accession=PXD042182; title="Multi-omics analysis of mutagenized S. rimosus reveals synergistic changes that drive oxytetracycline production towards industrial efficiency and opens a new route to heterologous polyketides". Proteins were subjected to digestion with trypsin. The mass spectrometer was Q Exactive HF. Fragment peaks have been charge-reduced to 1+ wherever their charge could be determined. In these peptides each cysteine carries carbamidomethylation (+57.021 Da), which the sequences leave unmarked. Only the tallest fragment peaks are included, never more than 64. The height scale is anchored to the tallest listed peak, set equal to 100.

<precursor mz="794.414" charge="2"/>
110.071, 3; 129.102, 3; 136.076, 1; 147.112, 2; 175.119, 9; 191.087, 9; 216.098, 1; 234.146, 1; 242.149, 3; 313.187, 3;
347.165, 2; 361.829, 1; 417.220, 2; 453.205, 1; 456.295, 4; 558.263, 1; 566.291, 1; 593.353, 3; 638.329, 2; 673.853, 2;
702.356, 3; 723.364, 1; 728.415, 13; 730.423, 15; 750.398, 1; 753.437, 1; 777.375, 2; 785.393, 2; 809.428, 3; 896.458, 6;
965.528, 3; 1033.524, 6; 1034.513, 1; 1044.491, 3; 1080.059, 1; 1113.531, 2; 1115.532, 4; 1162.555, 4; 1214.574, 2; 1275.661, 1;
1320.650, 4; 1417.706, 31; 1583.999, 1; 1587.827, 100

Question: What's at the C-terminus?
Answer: Arginine (R).

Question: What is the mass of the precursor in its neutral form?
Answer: From (m/z − 1.00728) × 2 we get 1586.813 Da.

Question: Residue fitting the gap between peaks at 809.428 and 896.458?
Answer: The spacing comes out at 87.030. That corresponds to serine (S), residue mass 87.032.

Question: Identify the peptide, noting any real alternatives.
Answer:
- LAGALEHSSEHPIAR (prob. 99%)

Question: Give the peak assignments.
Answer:
175.12  y1
456.30  y4
593.35  y5
809.43  y7
896.46  y8
1033.52  y9
1162.56  y10
1275.66  y11
638.33  y11^2
673.85  y12^2
702.36  y13^2
242.15  b3
313.19  b4
1587.83  p
110.07  immonium H

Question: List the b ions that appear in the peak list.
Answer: b3 and b4.

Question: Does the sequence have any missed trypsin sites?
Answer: The peptide contains none.